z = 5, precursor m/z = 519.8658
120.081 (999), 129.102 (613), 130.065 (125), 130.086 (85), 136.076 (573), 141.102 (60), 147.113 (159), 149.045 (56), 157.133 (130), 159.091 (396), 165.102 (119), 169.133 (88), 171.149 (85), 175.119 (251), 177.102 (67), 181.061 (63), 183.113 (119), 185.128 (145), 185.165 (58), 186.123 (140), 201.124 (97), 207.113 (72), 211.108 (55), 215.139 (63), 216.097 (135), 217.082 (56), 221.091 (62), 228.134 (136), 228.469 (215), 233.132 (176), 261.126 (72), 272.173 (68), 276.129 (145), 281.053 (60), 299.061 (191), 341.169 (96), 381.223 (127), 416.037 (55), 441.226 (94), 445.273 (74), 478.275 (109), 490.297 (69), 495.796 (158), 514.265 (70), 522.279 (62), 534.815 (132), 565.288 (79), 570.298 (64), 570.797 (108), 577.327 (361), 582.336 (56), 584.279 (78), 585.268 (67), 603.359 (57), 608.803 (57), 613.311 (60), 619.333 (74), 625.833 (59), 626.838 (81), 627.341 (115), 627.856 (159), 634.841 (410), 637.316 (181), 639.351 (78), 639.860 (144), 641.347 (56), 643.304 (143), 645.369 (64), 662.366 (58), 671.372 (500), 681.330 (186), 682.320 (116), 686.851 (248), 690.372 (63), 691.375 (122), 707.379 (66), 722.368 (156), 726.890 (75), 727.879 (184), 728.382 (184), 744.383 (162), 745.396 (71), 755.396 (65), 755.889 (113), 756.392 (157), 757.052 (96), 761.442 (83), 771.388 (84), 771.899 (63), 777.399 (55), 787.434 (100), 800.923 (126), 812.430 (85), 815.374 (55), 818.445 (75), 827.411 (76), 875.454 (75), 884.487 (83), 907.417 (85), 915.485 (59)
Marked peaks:
  175.119 y1
  130.086 y3^3
  761.442 y6
  381.223 y6^2
  445.273 y7^2
  495.796 y8^2
  577.327 y9^2
  634.841 y10^2
  727.879 y11^2
  771.388 y12^2
  757.052 y18^3
  228.134 b2
  625.833 y10-18^2
  211.108 b2-17
  136.076 Y immonium
  159.091 W immonium
  728.382 y11^2 iso1
Hits: {"LNVIRNDNDSWDYTKPYLGRR": "99%"}
Mods: none
Theoretical neutral mass: 2594.2990 Da
Mass error: -2.4 ppm
Share of listed intensity explained: 25%
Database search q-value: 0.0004
Protein match: Heterogeneous nuclear ribonucleoprotein L-like (HNRNPLL, Q8WVV9)
Observed mass: 2594.293 Da
Order taken from the database: L1-N2, I4-D9, P16-L18, G19-R20

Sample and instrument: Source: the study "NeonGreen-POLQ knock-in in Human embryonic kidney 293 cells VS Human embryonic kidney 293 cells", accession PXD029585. Taxon: Homo sapiens. Recorded for this sample: strain: HEK-293T; material: nuclear extract; extract: mNeonGreen-Trap immunoprecipitation. Proteins were subjected to digestion with trypsin. Instrument: Orbitrap Exploris 480; fragmentation: HCD.